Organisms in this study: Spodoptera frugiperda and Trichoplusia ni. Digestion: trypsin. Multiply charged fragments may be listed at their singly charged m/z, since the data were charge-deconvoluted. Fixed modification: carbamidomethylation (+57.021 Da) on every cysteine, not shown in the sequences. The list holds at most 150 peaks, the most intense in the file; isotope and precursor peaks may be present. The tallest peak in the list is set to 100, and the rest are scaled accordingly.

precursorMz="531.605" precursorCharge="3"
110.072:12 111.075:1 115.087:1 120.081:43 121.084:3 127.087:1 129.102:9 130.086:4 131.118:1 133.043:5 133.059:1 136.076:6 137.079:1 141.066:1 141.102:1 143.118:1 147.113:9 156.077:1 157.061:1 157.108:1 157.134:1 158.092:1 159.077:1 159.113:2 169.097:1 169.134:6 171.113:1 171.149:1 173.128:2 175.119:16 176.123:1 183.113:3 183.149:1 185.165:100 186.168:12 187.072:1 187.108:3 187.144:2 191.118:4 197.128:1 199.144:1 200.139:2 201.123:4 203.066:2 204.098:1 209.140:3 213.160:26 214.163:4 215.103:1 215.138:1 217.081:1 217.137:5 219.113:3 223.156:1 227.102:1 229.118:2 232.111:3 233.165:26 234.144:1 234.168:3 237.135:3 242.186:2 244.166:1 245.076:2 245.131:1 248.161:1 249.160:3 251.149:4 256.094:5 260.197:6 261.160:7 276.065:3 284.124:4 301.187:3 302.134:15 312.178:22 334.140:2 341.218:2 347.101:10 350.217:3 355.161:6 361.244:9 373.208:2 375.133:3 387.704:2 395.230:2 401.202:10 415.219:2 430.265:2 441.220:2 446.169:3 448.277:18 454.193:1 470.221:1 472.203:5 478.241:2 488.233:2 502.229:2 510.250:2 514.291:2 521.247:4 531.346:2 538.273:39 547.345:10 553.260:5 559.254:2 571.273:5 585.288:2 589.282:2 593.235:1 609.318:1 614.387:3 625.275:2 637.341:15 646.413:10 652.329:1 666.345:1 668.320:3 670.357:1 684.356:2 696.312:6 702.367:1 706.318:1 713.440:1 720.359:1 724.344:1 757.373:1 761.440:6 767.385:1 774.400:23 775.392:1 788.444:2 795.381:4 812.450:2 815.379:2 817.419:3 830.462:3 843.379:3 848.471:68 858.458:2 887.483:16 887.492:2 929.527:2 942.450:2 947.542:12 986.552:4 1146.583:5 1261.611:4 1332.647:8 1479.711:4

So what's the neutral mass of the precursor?
1591.793 Da, which is the difference m/z − 1.00728 multiplied by 3.

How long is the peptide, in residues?
Peptide length = 13 residues.

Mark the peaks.
110.072: imm. H
111.075: imm. H iso1
120.081: imm. F
121.084: imm. F iso1
133.043: imm. C(cam)
157.108: y1-H2O
158.092: y1-NH3
175.119: y1
176.123: y1 iso1
233.165: a2
234.168: a2 iso1
261.160: b2
312.178: y2
334.140: int. FAD
347.101: int. ADC
350.217: int. VLH
375.133: int. DCV
387.704: y6^2+
441.220: y3
446.169: int. ADCV
510.250: int. CVLH
521.247: y4-NH3
538.273: y4
637.341: y5
706.318: b6
757.373: y6-NH3
774.400: y6
887.483: y7
986.552: y8
1146.583: y9
1261.611: y10
1332.647: y11
1479.711: y12

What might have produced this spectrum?
IFADCVLHVPEHR
Probability correct: 0.99